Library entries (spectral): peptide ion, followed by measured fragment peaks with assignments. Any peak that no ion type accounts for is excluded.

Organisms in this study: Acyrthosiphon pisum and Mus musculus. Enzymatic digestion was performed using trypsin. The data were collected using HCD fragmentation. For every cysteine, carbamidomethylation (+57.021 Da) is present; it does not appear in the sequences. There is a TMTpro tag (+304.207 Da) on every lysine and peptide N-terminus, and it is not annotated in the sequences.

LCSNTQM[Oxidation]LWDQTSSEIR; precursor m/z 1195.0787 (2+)
* 175.119 / 34.7 y1
* 288.203 / 29.6 y2
* 305.215 / 24.6 intact tag
* 390.304 / 25.2 a1
* 417.246 / 4.7 y3
* 418.299 / 60.0 b1
* 504.278 / 8.1 y4
* 550.333 / 6.4 a2
* 578.330 / 22.3 b2
* 591.310 / 15.3 y5
* 637.367 / 5.2 a3
* 665.362 / 12.3 b3
* 692.358 / 11.2 y6
* 751.409 / 5.4 a4
* 779.403 / 20.4 b4
* 802.406 / 9.0 y7-H2O
* 803.392 / 10.2 y7-NH3
* 820.416 / 100.0 y7
* 852.457 / 5.2 a5
* 880.453 / 15.4 b5
* 935.443 / 24.9 y8
* 980.516 / 8.5 a6
* 1008.511 / 25.1 b6
* 1091.549 / 14.3 b7-CH4SO
* 1121.524 / 21.0 y9
* 1122.527 / 21.8 y9 13C
* 1163.080 / 16.7 precursor-CH4SO(2+)
* 1204.634 / 11.5 b8-CH4SO
* 1234.608 / 15.0 y10
* 1235.610 / 17.9 y10 13C
* 1268.631 / 6.1 b8
* 1269.634 / 7.7 b8 13C
* 1317.646 / 12.1 y11-CH4SO
* 1318.648 / 17.3 y11-CH4SO 13C
* 1445.702 / 5.2 y12-CH4SO
* 1505.739 / 9.5 b10-CH4SO
* 1506.743 / 14.5 b10-CH4SO 13C
* 1546.750 / 5.3 y13-CH4SO
Chance of being right: 0.99

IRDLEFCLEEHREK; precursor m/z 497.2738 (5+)
* 110.071 / 50.1 H immonium
* 120.081 / 89.5 F immonium
* 305.215 / 16.1 intact tag
* 345.217 / 17.2 b3(2+)
* 401.759 / 16.2 b4(2+)
* 437.265 / 31.1 y4(2+)
* 451.320 / 30.3 y1
* 466.281 / 100.0 b5(2+)
* 501.787 / 29.7 y5(2+)
* 539.815 / 62.5 b6(2+)
* 557.302 / 16.9 y6-H2O(2+)
* 566.308 / 64.9 y6(2+)
* 580.364 / 8.5 y2
* 619.830 / 39.5 b7(2+)
* 622.850 / 36.3 y7(2+)
* 676.369 / 5.9 b8(2+)
* 702.865 / 9.1 y8(2+)
* 931.553 / 5.8 b5
Chance of being right: 0.99

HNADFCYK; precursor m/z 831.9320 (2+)
* 110.071 / 9.7 H immonium
* 305.215 / 30.9 intact tag
* 414.279 / 36.3 a1
* 442.273 / 57.8 b1
* 451.320 / 41.1 y1
* 528.321 / 9.1 a2
* 556.316 / 45.9 b2
* 599.359 / 8.9 a3
* 614.383 / 34.0 y2
* 627.354 / 29.7 b3
* 742.380 / 100.0 b4
* 774.414 / 43.7 y3
* 822.927 / 7.7 precursor-H2O(2+)
* 823.420 / 12.8 precursor-NH3(2+)
* 861.454 / 12.2 a5
* 889.449 / 33.3 b5
* 921.482 / 70.8 y4
* 1021.485 / 12.5 a6
* 1036.510 / 29.4 y5
* 1049.480 / 29.8 b6
* 1107.547 / 30.6 y6
* 1184.551 / 12.4 a7
* 1204.556 / 8.0 y7-NH3
* 1212.544 / 21.7 b7
* 1221.590 / 54.8 y7
Chance of being right: 0.99

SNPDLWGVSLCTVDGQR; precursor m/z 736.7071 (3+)
* 158.092 / 2.5 y1-NH3
* 159.092 / 87.0 W immonium
* 173.128 / 8.0 int SL-CO
* 175.119 / 14.1 y1
* 185.092 / 2.0 int PD-CO
* 201.123 / 3.1 int SL
* 213.087 / 9.6 int PD
* 226.119 / 2.9 int GVS-H2O
* 244.108 / 8.8 int WG
* 244.129 / 3.2 int GVS
* 262.086 / 2.0 int CT
* 305.215 / 2.7 intact tag
* 326.171 / 2.3 int PDL
* 343.173 / 3.0 y3-NH3
* 360.199 / 48.7 y3
* 392.247 / 7.4 b1
* 458.199 / 2.7 y4-NH3
* 475.226 / 10.8 y4
* 478.294 / 2.6 a2
* 488.279 / 2.9 b2-H2O
* 506.290 / 46.8 b2
* 574.294 / 9.0 y5
* 675.342 / 18.8 y6
* 718.369 / 100.0 b4
* 803.458 / 9.5 a5
* 817.362 / 2.1 y7-H2O
* 818.347 / 4.4 y7-NH3
* 831.453 / 83.3 b5
* 835.373 / 37.5 y7
* 948.457 / 18.2 y8
* 1018.470 / 2.1 y9-NH3
* 1035.489 / 47.2 y9
* 1074.555 / 13.0 b7
* 1134.558 / 8.7 y10
* 1191.580 / 26.0 y11
* 1242.644 / 2.6 b9-H2O
* 1377.659 / 6.5 y12
Chance of being right: 0.99

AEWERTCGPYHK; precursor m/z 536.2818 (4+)
* 110.071 / 100.0 H immonium
* 136.076 / 4.3 Y immonium
* 159.092 / 11.7 W immonium
* 294.693 / 27.4 y2(2+)
* 305.214 / 16.5 intact tag
* 348.257 / 5.6 a1
* 376.252 / 45.1 b1
* 451.320 / 55.4 y1
* 505.294 / 15.1 b2
* 588.379 / 22.2 y2
* 619.302 / 6.5 b7(2+)
* 647.812 / 56.2 b8(2+)
* 691.373 / 4.0 b3
* 696.339 / 9.5 b9(2+)
* 751.444 / 6.0 y3
* 777.870 / 27.1 b10(2+)
* 819.411 / 3.8 y10(2+)
* 820.416 / 4.4 b4
* 846.400 / 3.5 b11(2+)
* 883.934 / 4.3 y11(2+)
Chance of being right: 0.99